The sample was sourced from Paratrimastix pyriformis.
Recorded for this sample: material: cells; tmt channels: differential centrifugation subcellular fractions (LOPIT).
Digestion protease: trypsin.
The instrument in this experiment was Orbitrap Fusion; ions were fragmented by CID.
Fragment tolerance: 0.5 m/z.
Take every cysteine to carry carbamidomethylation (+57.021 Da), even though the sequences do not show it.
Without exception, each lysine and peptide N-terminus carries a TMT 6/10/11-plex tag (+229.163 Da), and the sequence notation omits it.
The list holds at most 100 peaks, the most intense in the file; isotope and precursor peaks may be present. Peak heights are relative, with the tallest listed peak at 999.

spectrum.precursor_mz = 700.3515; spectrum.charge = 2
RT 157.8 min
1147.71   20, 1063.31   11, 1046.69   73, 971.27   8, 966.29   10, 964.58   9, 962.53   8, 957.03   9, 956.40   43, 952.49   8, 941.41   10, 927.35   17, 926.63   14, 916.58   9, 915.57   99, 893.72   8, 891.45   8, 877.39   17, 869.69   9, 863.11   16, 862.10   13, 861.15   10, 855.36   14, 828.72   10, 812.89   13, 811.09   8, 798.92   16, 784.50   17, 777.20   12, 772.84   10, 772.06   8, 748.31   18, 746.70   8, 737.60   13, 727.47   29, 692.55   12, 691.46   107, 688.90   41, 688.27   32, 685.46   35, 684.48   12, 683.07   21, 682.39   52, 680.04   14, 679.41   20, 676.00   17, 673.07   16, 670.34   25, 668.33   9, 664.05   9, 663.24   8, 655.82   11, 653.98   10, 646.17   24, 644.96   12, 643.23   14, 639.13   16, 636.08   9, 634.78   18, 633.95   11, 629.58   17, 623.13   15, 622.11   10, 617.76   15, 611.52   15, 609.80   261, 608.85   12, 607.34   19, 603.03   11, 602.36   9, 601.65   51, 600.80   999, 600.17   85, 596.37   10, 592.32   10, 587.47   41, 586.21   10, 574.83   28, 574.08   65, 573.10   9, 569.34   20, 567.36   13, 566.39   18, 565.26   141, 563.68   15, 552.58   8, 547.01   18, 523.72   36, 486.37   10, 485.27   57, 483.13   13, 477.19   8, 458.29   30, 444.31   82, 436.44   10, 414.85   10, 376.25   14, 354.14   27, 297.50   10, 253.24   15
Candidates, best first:
1. TLPWGMMTAY - probable
Elemental formula: C62[13C]4H99N12[15N]O16S2 | Error: +0.4 ppm | Explained intensity: 16% | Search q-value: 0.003 | Source protein: E3 ubiquitin-protein ligase (PAPYR_5673, A0ABQ8UGX6) | Location: 4440-4449 | Organism: Paratrimastix pyriformis | Measured neutral mass: 1398.688 Da | Cleavage: one end was not made by the enzyme
Fragment annotation:
| m/z | ion |
|---|---|
| 354.14 | y3 +TAY |
| 485.27 | y4 +M |
| 956.40 | y8 |
| 444.31 | b2 +TL |
| 727.47 | b4 +PW |
| 915.57 | b6 +GM |
| 1046.69 | b7 +M |
| 1147.71 | b8 +T |
| 691.46 | p-H2O^2 |
| 486.37 | y4 isotope |
| 916.58 | b6 isotope |